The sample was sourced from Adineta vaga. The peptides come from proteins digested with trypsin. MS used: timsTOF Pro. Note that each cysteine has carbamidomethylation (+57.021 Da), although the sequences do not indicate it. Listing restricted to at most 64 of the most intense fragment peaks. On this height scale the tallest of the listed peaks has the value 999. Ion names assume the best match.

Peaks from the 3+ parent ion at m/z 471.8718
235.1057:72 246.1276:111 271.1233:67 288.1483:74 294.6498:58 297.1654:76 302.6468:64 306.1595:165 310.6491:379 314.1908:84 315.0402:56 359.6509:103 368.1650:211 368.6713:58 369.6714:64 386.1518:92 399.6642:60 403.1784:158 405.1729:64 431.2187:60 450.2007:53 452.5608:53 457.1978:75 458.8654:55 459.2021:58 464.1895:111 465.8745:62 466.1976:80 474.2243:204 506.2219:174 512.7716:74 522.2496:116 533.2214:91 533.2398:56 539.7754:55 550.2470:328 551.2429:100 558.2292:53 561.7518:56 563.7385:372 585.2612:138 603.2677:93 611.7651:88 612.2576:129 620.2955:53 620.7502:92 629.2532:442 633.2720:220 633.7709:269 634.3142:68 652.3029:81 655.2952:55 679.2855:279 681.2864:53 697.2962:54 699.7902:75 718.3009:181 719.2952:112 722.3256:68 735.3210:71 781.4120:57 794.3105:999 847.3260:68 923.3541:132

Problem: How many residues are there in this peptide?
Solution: 10 residues long.

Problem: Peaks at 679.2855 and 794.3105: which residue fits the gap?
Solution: The separation is 115.0250, consistent with aspartate (D) at residue mass 115.0269.

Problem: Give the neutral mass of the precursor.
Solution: Multiplying (m/z − 1.00728) by 3 gives a neutral mass of 1412.594 Da.

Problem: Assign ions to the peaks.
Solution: 246.13 y3 2+ +CRR; 620.30 y4 +E; 310.65 y4 2+; 735.32 y5 +D; 368.17 y5 2+; 506.22 y7 2+ +FE; 563.74 y8 2+ +D; 288.15 b2 +MR; 403.18 b3 +D; 550.25 b4 +F; 679.29 b5 +E; 794.31 b6 +D; 923.35 b7 +E; 314.19 y2-NH3; 474.22 y3-NH3; 603.27 y4-NH3; 718.30 y5-NH3; 359.65 y5-NH3 2+; 847.33 y6-NH3; 633.27 y9-NH3 2+; 271.12 b2-NH3; 386.15 b3-NH3; 533.22 b4-NH3; 522.25 a4; 465.87 prec-H2O 3+; 466.20 prec-NH3 3+; 633.77 y9-NH3 2+ isotope

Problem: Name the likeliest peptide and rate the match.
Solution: MRDFEDECRR, high

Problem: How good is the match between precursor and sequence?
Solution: Against the calculated m/z of 471.8714, the error is +0.7 ppm.

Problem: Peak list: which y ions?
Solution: y3, y4, y5, y7 and y8.

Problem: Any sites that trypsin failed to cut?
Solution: missed=2; after R2 and R9.